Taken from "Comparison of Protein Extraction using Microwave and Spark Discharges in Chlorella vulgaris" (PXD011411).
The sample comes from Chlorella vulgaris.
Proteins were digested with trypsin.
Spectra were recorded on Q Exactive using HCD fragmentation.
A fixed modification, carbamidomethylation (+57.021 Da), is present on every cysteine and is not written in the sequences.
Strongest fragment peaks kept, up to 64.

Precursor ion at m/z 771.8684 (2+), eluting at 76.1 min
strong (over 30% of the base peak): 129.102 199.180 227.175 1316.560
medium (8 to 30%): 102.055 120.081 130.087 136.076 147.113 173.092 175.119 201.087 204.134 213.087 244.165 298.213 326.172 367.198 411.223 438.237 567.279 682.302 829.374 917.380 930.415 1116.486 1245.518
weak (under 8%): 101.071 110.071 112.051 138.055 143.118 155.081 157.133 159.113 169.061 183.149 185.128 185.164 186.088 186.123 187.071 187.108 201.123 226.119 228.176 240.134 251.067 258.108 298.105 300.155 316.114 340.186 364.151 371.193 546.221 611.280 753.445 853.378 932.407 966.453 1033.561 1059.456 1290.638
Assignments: 147.11 y1, 204.13 y2, 367.20 y3, 438.24 y4, 567.28 y5, 682.30 y6, 829.37 y7, 930.42 y8, 1059.46 y9, 1116.49 y10, 1245.52 y11, 1316.56 y12, 227.18 b2, 298.21 b3, 129.10 y1-H2O, 130.09 y1-NH3, 186.12 y2-H2O, 187.11 y2-NH3, 199.18 a2, 157.13 int IA-CO, 169.06 int EG-H2O, 173.09 int AE-CO, 185.13 int IA, 187.07 int EG, 201.09 int AE, 258.11 int AEG, 298.11 int EGE-H2O, 316.11 int EGE, 364.15 int TFD, 371.19 int IAEG, 102.06 imm E, 120.08 imm F, 136.08 imm Y
Best hit: LIAEGETFDEAYGK
Probability correct: 0.99
Not ruled out: none in contention
Modifications: none
Molecular formula: C69H103N15O25
Calculated mass: 1541.7250 Da
Precursor error: -1.8 ppm
Explained intensity: 74%
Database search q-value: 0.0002
Protein: Uric acid-xanthine permease (D9Q98_000238, A0A9D4TZ05)
Position in protein: 167-180
Neutral mass: 1541.722 Da